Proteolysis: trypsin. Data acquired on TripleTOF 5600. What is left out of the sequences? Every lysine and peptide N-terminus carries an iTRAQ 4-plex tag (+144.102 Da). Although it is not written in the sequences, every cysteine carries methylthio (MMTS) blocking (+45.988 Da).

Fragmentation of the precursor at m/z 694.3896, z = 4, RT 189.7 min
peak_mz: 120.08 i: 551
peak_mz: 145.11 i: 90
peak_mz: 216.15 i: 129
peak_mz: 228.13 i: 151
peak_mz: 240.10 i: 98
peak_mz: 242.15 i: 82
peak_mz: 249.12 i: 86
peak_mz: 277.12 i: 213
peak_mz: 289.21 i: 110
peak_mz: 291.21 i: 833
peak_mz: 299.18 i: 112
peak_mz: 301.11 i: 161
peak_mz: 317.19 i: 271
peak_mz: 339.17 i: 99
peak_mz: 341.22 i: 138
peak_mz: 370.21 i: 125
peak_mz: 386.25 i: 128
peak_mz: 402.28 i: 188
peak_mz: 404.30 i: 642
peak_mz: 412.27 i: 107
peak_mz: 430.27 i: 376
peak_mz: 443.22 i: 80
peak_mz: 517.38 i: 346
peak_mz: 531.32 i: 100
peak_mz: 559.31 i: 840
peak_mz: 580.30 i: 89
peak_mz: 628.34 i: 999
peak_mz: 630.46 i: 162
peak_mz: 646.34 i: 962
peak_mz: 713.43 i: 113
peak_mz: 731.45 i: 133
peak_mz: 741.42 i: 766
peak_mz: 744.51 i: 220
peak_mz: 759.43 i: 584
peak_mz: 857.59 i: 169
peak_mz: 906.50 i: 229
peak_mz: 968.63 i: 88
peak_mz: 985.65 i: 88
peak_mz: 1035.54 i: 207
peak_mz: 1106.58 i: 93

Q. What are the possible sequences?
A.
1. ATLESLFEAAADGQLQQLNLLIK [0.99]

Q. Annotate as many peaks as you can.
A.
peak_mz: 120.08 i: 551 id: immonium F
peak_mz: 145.11 i: 90 id: tag ion
peak_mz: 216.15 i: 129 id: b1
peak_mz: 228.13 i: 151 id: int LN
peak_mz: 240.10 i: 98 id: ?
peak_mz: 242.15 i: 82 id: ?
peak_mz: 249.12 i: 86 id: ?
peak_mz: 277.12 i: 213 id: int FE
peak_mz: 289.21 i: 110 id: ?
peak_mz: 291.21 i: 833 id: y1
peak_mz: 299.18 i: 112 id: b2-H2O
peak_mz: 301.11 i: 161 id: int DGQ
peak_mz: 317.19 i: 271 id: b2
peak_mz: 339.17 i: 99 id: ?
peak_mz: 341.22 i: 138 id: int LNL
peak_mz: 370.21 i: 125 id: int QLQ
peak_mz: 386.25 i: 128 id: ?
peak_mz: 402.28 i: 188 id: a3
peak_mz: 404.30 i: 642 id: y2
peak_mz: 412.27 i: 107 id: b3-H2O
peak_mz: 430.27 i: 376 id: b3
peak_mz: 443.22 i: 80 id: ?
peak_mz: 517.38 i: 346 id: y3
peak_mz: 531.32 i: 100 id: a4
peak_mz: 559.31 i: 840 id: b4
peak_mz: 580.30 i: 89 id: ?
peak_mz: 628.34 i: 999 id: b5-H2O
peak_mz: 630.46 i: 162 id: y4
peak_mz: 646.34 i: 962 id: b5
peak_mz: 713.43 i: 113 id: ?
peak_mz: 731.45 i: 133 id: ?
peak_mz: 741.42 i: 766 id: b6-H2O
peak_mz: 744.51 i: 220 id: y5
peak_mz: 759.43 i: 584 id: b6
peak_mz: 857.59 i: 169 id: y6
peak_mz: 906.50 i: 229 id: b7
peak_mz: 968.63 i: 88 id: y7-NH3
peak_mz: 985.65 i: 88 id: y7
peak_mz: 1035.54 i: 207 id: b8
peak_mz: 1106.58 i: 93 id: b9

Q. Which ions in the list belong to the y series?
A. y1, y2, y3, y4, y5, y6 and y7.

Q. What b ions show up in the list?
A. b1, b2, b3, b4, b5, b6, b7, b8 and b9.

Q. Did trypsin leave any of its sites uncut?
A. Missed cleavages: none.

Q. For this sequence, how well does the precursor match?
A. Since the calculated m/z is 694.3940, the error works out to -6.3 ppm.